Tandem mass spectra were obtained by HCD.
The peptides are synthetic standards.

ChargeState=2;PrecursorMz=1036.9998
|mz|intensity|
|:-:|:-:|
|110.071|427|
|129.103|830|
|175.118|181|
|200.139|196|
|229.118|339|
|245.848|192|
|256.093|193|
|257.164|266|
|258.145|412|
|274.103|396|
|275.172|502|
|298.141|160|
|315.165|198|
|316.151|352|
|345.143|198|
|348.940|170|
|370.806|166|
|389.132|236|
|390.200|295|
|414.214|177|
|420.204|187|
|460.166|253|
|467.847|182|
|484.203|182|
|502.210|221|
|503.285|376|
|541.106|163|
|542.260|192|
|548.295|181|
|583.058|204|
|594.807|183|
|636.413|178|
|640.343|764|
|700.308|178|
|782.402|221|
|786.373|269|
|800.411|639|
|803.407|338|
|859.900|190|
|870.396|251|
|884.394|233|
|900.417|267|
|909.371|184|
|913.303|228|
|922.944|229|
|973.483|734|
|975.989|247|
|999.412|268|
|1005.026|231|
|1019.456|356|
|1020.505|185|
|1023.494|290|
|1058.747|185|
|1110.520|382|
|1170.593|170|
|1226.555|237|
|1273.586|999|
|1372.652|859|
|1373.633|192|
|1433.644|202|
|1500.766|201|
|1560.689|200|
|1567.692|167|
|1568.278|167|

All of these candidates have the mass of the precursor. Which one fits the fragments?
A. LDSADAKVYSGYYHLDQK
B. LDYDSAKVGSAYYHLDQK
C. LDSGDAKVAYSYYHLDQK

Final answer: A, LDSADAKVYSGYYHLDQK. Matched b and y ions by option: 16 for A, 8 for B and 10 for C.

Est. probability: 99%
Matched peaks:
  1273.586 y(10)
  1372.652 y(11)
  129.103 y(1)-H2O
  640.343 y(5)
  800.411 b(8)
  275.172 y(2)
  110.071 H immonium
  258.145 y(2)-NH3
  274.103 internal-DSA
  1110.520 y(9)
  503.285 y(4)
  316.151 b(3)
  229.118 b(2)
  803.407 y(6)
  390.200 y(3)
  1023.494 y(8)
  786.373 y(6)-NH3
  389.132 internal-DSAD
  922.944 y(16) 2+
  502.210 b(5)
  782.402 b(8)-H2O
  1433.644 b(13)
  1500.766 y(12)
  315.165 internal-DAK
  345.143 internal-SADA
  200.139 internal-AK
  256.093 internal-DSA-H2O
  484.203 b(5)-H2O
  414.214 internal-YHL
  298.141 b(3)-H2O